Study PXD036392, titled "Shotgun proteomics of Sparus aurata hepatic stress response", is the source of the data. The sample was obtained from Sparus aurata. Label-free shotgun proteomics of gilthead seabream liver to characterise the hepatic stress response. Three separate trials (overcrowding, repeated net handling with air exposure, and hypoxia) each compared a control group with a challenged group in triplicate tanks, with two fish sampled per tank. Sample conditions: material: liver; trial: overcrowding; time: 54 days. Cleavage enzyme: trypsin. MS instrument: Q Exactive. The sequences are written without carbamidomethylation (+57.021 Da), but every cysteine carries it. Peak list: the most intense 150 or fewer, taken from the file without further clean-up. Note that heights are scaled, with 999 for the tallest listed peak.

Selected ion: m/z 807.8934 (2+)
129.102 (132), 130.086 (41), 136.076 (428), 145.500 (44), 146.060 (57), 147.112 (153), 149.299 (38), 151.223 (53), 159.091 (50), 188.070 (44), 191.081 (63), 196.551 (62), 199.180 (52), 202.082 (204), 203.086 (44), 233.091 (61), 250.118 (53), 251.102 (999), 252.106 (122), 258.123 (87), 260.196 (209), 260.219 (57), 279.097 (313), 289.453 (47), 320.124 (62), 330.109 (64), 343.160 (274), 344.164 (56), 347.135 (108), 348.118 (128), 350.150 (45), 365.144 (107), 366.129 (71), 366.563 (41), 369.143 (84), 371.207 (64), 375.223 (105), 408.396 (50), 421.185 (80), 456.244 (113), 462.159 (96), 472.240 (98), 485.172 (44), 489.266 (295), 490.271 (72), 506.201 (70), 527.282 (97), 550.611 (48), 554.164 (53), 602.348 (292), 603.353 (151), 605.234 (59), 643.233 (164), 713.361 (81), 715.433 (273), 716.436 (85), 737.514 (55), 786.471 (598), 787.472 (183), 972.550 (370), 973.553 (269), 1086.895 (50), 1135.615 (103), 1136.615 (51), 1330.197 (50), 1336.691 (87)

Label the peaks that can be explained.
147.112 → y1
260.196 → y2
375.223 → y3
489.266 → y4
602.348 → y5
715.433 → y6
786.471 → y7
972.550 → y8
1135.615 → y9
1336.691 → y11
279.097 → b2
366.129 → b3
643.233 → b5
129.102 → y1-H2O
130.086 → y1-NH3
472.240 → y4-NH3
348.118 → b3-H2O
462.159 → b4-H2O
251.102 → a2
202.082 → internal SN
258.123 → internal WA
343.160 → internal IND
347.135 → internal YSN-H2O
350.150 → internal YW
365.144 → internal YSN
371.207 → internal WAI
421.185 → internal YWA
456.244 → internal IIND
136.076 → immonium Y
159.091 → immonium W
203.086 → internal SN isotope
252.106 → a2 isotope
344.164 → internal IND isotope
490.271 → y4 isotope
603.353 → y5 isotope
716.436 → y6 isotope
787.472 → y7 isotope
973.553 → y8 isotope
1136.615 → y9 isotope

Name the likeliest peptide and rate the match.
DYSNYWAIINDLK
Confidence: very high, 99%

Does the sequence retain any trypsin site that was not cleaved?
No missed sites.

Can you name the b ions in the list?
b2, b3 and b5.

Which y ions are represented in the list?
y1, y2, y3, y4, y5, y6, y7, y8, y9 and y11.